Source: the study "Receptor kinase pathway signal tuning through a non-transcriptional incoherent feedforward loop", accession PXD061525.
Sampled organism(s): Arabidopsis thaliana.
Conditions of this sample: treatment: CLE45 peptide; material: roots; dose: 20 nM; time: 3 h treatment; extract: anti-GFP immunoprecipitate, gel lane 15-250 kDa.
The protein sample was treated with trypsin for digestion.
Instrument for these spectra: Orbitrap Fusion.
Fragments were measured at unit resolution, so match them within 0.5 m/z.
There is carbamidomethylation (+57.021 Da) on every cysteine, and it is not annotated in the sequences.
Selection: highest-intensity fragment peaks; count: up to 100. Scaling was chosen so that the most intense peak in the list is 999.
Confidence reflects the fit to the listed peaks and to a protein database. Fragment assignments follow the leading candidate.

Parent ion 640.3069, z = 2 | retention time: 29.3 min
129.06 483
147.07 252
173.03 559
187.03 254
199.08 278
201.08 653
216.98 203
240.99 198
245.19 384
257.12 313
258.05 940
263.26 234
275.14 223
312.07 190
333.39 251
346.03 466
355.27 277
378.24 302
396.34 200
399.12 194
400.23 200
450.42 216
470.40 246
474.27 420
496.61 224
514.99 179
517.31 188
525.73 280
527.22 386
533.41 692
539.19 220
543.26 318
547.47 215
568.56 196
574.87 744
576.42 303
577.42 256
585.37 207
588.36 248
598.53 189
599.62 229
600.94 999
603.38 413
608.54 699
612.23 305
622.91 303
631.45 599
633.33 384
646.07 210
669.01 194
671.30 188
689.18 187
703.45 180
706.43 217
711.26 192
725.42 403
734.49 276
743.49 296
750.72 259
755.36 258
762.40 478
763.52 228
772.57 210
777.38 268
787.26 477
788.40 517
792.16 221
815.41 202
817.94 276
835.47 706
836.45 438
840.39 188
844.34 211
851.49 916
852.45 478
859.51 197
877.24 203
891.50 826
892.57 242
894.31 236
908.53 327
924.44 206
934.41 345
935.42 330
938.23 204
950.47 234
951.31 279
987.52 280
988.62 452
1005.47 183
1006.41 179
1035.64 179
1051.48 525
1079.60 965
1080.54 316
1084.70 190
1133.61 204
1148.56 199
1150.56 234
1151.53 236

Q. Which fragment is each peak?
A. y1 +K 147.07 | y2 +Q 275.14 | y3 +A 346.03 | y4 +Q 474.27 | y5 +E 603.38 | y7 +TM(ox) 851.49 | y8 +V 950.47 | y9 +T 1051.48 | y10 +P 1148.56 | y10++ 574.87 | b8 934.41 | b9 +A 1005.47 | b10 +Q 1133.61 | y1-H2O 129.06 | y2-H2O 257.12 | b3-H2O 312.07 | b9-H2O 987.52 | a2 201.08 | precursor-H2O++ 631.45 | y7 iso1 852.45

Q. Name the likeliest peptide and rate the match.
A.
1. MPTVTM(ox)EQAQK, good

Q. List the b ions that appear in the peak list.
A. b8, b9 and b10.

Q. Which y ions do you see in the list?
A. y1, y2, y3, y4, y5, y7, y8, y9 and y10.